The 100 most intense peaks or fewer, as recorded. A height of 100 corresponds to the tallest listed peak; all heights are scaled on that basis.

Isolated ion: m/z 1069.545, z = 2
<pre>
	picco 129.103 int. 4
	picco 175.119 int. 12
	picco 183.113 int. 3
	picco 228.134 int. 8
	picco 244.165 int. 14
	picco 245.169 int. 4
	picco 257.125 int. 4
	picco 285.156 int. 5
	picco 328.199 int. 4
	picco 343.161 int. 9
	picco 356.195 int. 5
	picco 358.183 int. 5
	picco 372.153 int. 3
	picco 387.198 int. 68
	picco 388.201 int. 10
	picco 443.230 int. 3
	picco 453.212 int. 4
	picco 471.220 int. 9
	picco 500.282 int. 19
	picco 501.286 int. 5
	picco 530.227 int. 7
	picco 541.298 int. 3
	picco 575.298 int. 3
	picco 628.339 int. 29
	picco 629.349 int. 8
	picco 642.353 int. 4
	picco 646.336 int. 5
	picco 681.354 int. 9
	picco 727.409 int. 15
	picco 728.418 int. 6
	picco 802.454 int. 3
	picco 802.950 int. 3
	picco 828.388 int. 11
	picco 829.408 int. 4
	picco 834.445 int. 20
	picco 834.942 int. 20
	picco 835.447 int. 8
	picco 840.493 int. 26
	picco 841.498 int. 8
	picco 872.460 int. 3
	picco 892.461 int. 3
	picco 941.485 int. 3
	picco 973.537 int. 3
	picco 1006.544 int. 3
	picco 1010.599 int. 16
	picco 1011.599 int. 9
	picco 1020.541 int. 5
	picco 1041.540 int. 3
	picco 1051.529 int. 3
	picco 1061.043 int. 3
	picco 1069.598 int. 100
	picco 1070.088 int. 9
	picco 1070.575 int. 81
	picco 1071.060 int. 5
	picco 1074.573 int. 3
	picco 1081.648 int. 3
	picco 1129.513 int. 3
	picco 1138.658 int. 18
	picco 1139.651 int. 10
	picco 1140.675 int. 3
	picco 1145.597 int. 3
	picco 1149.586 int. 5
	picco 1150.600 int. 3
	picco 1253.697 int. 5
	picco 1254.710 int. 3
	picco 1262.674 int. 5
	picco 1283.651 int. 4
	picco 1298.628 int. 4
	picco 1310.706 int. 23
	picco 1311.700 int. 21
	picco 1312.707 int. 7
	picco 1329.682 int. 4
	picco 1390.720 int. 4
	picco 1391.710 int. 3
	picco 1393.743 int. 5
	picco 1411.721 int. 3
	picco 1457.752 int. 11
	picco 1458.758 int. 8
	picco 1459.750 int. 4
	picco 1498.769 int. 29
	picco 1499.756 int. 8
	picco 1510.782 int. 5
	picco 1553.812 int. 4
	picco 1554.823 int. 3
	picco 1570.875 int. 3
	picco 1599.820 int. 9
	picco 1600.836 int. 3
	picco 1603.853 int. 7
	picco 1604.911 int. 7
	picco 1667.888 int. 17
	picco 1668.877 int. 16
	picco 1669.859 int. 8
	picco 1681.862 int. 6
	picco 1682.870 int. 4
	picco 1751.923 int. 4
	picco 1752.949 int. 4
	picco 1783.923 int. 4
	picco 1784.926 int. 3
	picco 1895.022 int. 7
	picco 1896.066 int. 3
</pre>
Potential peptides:
* GAVGADPLM(ox)GDGAGILVQIPDR	firm
PTMs: oxidation on M9
Molecular formula: C91H152N26O31S
Monoisotopic mass: 2137.0838 Da
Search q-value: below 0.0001
Observed mass: 2137.075 Da
Fragment assignments: 175.119 y1+, 228.134 b3+, 285.156 b4+, 328.199 a5+, 343.161 int. VGAD, 356.195 b5+, 358.183 int. PLM(ox), 387.198 y3+, 388.201 y3+ 13C, 453.212 b6-H2O+, 471.220 b6+, 500.282 y4+, 501.286 y4+ 13C, 530.227 int. PLM(ox)GD, 628.339 y5+, 681.354 b8+, 727.409 y6+, 728.418 y6+ 13C, 828.388 b9+, 834.445 y16++, 834.942 y16++ 13C, 835.447 y16++ 13C2, 840.493 y7+, 841.498 y7+ 13C, 1010.599 y9+, 1011.599 y9+ 13C, 1061.043 precursor-NH3++, 1081.648 y10+, 1138.658 y11+, 1139.651 y11+ 13C, 1253.697 y12+, 1254.710 y12+ 13C, 1298.628 b15+, 1310.706 y13+, 1311.700 y13+ 13C, 1312.707 y13+ 13C2, 1393.743 y14-CH4SO+, 1457.752 y14+, 1458.758 y14+ 13C, 1459.750 y14+ 13C2, 1510.782 b17+, 1553.812 y15-NH3+, 1554.823 y15-NH3+ 13C, 1667.888 y16+, 1668.877 y16+ 13C, 1751.923 b19+

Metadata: Digest: trypsin. These are HCD spectra acquired on Orbitrap Exploris 480.